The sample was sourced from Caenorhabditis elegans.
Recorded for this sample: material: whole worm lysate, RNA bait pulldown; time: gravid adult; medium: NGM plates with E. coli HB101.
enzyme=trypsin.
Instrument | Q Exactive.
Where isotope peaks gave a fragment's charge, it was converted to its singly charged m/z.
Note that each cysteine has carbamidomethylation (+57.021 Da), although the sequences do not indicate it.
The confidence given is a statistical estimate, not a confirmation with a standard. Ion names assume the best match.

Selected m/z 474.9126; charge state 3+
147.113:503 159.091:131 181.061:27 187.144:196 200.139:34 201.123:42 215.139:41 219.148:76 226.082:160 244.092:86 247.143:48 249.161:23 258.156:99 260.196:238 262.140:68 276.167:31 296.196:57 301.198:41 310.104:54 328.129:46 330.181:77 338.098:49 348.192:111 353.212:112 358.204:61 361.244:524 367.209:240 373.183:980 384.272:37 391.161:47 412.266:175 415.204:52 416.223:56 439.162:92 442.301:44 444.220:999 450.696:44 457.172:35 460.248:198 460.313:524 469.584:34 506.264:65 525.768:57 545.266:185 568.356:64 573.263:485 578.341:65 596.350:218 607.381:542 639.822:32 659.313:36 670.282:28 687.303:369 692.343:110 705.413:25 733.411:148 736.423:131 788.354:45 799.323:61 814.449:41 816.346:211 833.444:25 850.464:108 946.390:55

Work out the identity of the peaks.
{"147.113": "y1", "260.196": "y2", "361.244": "y3", "460.313": "y4", "607.381": "y5", "736.423": "y6", "850.464": "y7", "258.156": "b2", "373.183": "b3", "444.220": "b4", "573.263": "b5", "687.303": "b6", "816.346": "b7", "442.301": "y4-18", "833.444": "y7-17", "670.282": "b6-17", "799.323": "b7-17", "946.390": "b8-17", "416.223": "a4", "545.266": "a5", "659.313": "a6", "788.354": "a7", "187.144": "int(TI-28)", "201.123": "int(VT)", "215.139": "int(TI)", "219.148": "int(FV-28)", "226.082": "int(EN-18)", "244.092": "int(EN)", "247.143": "int(FV)", "330.181": "int(FVT-18)", "348.192": "int(FVT)", "391.161": "int(NEF)"}

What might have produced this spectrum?
RTN[+0.9840]AENEFVTIK
Confidence: very high

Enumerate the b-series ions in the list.
b2, b3, b4, b5, b6 and b7.

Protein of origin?
Keratin, type II cytoskeletal 1 (KRT1, P04264, Homo sapiens), residues 277 to 288.

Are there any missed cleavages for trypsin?
Missed after R1; count 1.

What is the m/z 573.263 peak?
At m/z 573.263 the ion is b5, which denotes the first 5 residues (RTNAE), charge 1+.